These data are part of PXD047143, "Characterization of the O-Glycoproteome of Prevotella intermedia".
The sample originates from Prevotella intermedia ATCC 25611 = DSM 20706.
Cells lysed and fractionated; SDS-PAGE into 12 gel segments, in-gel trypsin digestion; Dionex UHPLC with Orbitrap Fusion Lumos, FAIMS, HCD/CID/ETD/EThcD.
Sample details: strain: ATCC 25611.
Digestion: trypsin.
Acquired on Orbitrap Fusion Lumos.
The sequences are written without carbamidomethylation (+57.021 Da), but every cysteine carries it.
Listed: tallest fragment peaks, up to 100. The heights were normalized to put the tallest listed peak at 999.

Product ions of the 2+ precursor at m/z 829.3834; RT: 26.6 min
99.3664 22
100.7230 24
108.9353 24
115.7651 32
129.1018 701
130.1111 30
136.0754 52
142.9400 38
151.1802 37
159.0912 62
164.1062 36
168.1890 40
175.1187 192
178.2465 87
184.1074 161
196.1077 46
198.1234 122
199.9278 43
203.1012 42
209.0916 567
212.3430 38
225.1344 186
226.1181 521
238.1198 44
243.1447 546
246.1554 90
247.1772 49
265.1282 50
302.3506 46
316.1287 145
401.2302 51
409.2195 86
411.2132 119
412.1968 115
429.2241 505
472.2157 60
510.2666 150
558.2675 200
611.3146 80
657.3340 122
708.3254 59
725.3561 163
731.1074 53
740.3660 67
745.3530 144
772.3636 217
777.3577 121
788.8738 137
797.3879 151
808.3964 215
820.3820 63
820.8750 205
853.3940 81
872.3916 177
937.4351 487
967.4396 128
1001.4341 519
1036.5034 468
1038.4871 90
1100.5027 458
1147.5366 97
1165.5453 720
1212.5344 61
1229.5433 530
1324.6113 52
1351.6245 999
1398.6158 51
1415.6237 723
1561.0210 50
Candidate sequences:
1. NKWEVEM[Oxidation]NTTYAR, probability 99%
Elemental formula: C71H108N20O24S; Matched intensity: 73%; Observed mass: 1656.752 Da
Fragment ions:
136.0754,immonium Y
159.0912,immonium W
175.1187,y1
203.1012,internal-TT
225.1344,b2-H2O
226.1181,b2-NH3
243.1447,b2
246.1554,y2
316.1287,internal-WE
401.2302,a3
409.2195,y3
411.2132,b3-H2O
412.1968,b3-NH3
429.2241,b3
510.2666,y4
558.2675,b4
611.3146,y5
657.3340,b5
725.3561,y6
740.3660,y12-CH4SO 2+
772.3636,y12 2+
797.3879,prec-CH4SO 2+
808.3964,y7-CH4SO
820.3820,prec-H2O 2+
820.8750,prec-NH3 2+
872.3916,y7
937.4351,y8-CH4SO
1001.4341,y8
1036.5034,y9-CH4SO
1100.5027,y9
1165.5453,y10-CH4SO
1229.5433,y10
1351.6245,y11-CH4SO
1415.6237,y11